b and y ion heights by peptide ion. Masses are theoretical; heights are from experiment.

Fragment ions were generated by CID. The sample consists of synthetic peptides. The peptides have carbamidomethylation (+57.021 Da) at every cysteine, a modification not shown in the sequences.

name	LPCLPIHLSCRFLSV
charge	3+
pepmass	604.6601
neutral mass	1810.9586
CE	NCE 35
M/Z	Relative	ion
205.118	4	y2
211.144	4	b2
311.190	1	y5^2+
318.202	1	y3
371.175	9	b3
391.205	1	y6^2+
416.231	36	b7^2+
434.721	1	y7^2+
465.271	1	y4
472.773	10	b8^2+
484.259	6	b4
491.263	5	y8^2+
516.289	4	b9^2+
559.792	14	y9^2+
581.312	4	b5
596.304	2	b10^2+
616.334	1	y10^2+
621.372	4	y5
664.861	24	y11^2+
674.355	2	b11^2+
694.396	11	b6
721.403	27	y12^2+
747.889	12	b12^2+
781.403	6	y6
801.418	100	y13^2+
804.431	25	b13^2+
831.455	5	b7
847.947	10	b14^2+
868.435	25	y7
944.539	1	b8
981.519	16	y8
1118.578	2	y9
1231.662	1	y10
1328.714	1	y11
1441.798	1	y12

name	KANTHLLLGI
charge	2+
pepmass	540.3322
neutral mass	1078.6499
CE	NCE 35
M/Z	Relative	ion
189.123	5	y2
200.139	1	b2
276.648	1	b5^2+
302.207	11	y3
314.182	1	b3
333.190	4	b6^2+
333.221	4	y6^2+
389.732	30	b7^2+
415.230	6	b4
415.292	6	y4
446.274	100	b8^2+
474.785	49	b9^2+
476.285	1	y9^2+
528.376	3	y5
552.289	6	b5
665.373	16	b6
665.434	16	y6
766.482	1	y7
778.457	33	b7
880.525	1	y8
891.541	10	b8
948.562	2	b9
951.562	3	y9

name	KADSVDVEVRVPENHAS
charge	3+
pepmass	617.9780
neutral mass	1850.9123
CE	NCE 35
M/Z	Relative	ion
177.087	1	y2
200.139	1	b2
251.137	1	b5^2+
279.119	1	y5^2+
314.146	3	y3
315.166	6	b3
358.185	1	b7^2+
377.180	1	y7^2+
428.189	6	y4
472.240	1	b9^2+
501.267	3	b5
504.765	33	y9^2+
550.291	55	b10^2+
557.231	4	y5
569.286	4	y10^2+
616.294	1	b6
648.351	2	b12^2+
654.284	10	y6
676.334	8	y12^2+
712.873	12	b13^2+
715.362	3	b7
725.868	6	y13^2+
753.353	5	y7
769.894	100	b14^2+
826.897	21	y15^2+
838.424	24	b15^2+
844.405	24	b8
862.416	65	y16^2+
873.942	2	b16^2+
909.454	2	y8
943.473	1	b9
1008.522	2	y9
1099.574	1	b10
1137.565	1	y10
1198.643	1	b11
1236.633	1	y11
1295.695	1	b12
1351.660	1	y12

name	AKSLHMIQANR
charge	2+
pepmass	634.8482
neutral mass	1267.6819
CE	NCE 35
M/Z	Relative	ion
200.139	7	b2
269.161	8	b5^2+
287.171	4	b3
289.162	5	y2
301.174	1	y5^2+
360.199	13	y3
366.695	1	y6^2+
391.223	6	b7^2+
400.255	10	b4
435.224	39	y7^2+
455.252	1	b8^2+
488.258	37	y4
491.766	7	y8^2+
535.282	74	y9^2+
537.314	45	b5
599.330	15	y10^2+
601.342	65	y5
668.355	27	b6
732.382	79	y6
781.439	21	b7
869.441	100	y7
909.497	11	b8
980.535	6	b9
982.525	26	y8
1069.557	44	y9
1094.578	7	b10
1197.652	1	y10

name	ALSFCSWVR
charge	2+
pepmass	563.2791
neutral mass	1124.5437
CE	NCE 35
M/Z	Relative	ion
175.119	5	y1
185.128	10	b2
272.160	10	b3
274.153	6	y4^2+
274.187	6	y2
354.168	3	y5^2+
419.229	9	b4
427.703	7	y6^2+
460.267	9	y3
471.219	65	y7^2+
527.761	16	y8^2+
547.299	27	y4
579.260	3	b5
666.292	1	b6
707.329	100	y5
852.371	3	b7
854.398	26	y6
941.430	64	y7
951.439	7	b8
1054.514	1	y8

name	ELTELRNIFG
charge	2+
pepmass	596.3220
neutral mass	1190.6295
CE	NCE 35
M/Z	Relative	ion
223.108	45	y2
243.134	4	b2
336.192	1	y3
344.182	3	b3
360.214	1	y6^2+
428.730	4	b7^2+
450.235	5	y4
473.224	5	b4
475.259	7	y8^2+
485.272	29	b8^2+
558.806	100	b9^2+
586.308	2	b5
606.336	11	y5
719.420	12	y6
742.409	11	b6
848.462	8	y7
856.452	6	b7
949.510	17	y8
969.536	78	b8
1062.594	1	y9
1116.605	1	b9